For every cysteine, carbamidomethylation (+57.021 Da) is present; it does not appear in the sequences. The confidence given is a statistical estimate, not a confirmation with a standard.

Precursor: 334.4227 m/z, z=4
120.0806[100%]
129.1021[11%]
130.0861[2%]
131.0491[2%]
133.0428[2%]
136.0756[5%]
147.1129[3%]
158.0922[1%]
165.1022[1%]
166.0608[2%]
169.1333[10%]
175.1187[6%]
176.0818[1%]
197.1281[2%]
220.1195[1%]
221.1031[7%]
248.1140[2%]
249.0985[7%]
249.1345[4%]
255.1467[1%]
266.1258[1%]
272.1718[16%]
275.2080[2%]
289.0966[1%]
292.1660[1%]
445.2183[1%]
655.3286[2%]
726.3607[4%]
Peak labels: 147.1129 (y_1), 275.2080 (y_2), 655.3286 (y_5), 726.3607 (y_6), 129.1021 (y_1-18), 130.0861 (y_1-17), 169.1333 (internal-PV-28), 197.1281 (internal-PV), 266.1258 (internal-QH), 289.0966 (internal-AGC), 292.1660 (internal-YK), 120.0806 (immonium F), 133.0428 (immonium C(cam)), 136.0756 (immonium Y)
Candidate sequences:
* FQHPVAGCYKK [high]
PTMs: only the fixed ones
Elemental formula: C61H91N17O15S
Calculated monoisotopic mass: 1333.6601 Da
Share of listed intensity explained: 73%
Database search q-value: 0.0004

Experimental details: Digestion of the proteins employed trypsin. Instrument = Q Exactive HF; fragmentation = HCD.